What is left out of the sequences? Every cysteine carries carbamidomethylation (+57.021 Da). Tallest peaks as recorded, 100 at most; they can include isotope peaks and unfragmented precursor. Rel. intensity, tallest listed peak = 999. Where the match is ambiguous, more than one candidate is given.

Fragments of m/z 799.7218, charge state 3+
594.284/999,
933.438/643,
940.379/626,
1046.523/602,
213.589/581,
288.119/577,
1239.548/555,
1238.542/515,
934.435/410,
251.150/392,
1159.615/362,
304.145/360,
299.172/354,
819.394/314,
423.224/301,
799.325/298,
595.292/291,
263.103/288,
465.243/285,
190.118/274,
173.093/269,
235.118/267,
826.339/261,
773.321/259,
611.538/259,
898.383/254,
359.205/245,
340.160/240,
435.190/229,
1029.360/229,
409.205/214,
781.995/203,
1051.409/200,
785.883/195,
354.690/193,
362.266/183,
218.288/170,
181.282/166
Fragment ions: y3 = 423.22; y6 = 826.34; y7 = 940.38; y9 = 1238.54; b2 = 251.15; b4 = 465.24; b5 = 594.28; b7 = 819.39; b8 = 933.44; b9 = 1046.52; b10 = 1159.62; y8-NH3 = 1051.41; int. K[+42.0106]Q = 299.17; int. PQN = 340.16; b5+i = 595.29; b8+i = 934.44; y9+i = 1239.55
Assignment: HLVDEPQNLIK[+42.0106]QNCDQFEK, very high
Modified residues: acetylation on K11; Formula: C103H161N29O35S; Precursor error: +0.2 ppm; Matched intensity: 56%; Cleavages seen: 10 of 18; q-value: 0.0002; Protein's organism: Bos taurus

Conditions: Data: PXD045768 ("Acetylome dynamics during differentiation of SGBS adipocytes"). Biological source: Homo sapiens. The protease used was trypsin. Instrument | Q Exactive HF.